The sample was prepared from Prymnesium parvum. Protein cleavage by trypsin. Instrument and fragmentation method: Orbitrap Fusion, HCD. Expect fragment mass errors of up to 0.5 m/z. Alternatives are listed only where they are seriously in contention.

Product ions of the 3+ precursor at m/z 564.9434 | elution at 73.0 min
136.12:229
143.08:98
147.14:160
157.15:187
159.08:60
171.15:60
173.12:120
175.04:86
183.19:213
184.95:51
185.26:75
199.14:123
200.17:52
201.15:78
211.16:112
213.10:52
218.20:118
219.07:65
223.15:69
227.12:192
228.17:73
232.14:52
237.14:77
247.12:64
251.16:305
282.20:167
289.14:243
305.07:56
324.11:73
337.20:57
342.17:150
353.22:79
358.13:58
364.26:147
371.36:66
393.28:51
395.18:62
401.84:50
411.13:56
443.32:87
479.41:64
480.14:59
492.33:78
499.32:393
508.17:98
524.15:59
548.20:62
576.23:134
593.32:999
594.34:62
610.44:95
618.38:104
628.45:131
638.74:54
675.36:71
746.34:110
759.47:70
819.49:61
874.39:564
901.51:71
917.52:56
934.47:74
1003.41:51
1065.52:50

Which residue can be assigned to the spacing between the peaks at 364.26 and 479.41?
Gap 115.15: aspartate (D), residue mass 115.03.

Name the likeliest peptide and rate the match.
LHLDNPEDMEPIAAK
Confidence: 0.99

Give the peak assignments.
y1 147.14; y2 218.20; y3 289.14; y5 499.32; y6 628.45; y7 759.47; y8 874.39; y9 1003.41; b2 251.16; b3 364.26; b4 479.41; b5 593.32; b7 819.49; b8 934.47; b9 1065.52; y2-NH3 201.15; y6-H2O 610.44; b5-NH3 576.23; a2 223.15; b5 13C 594.34

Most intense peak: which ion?
m/z 593.32 is assigned as b5, that is, the first 5 residues (LHLDN), charge 1+.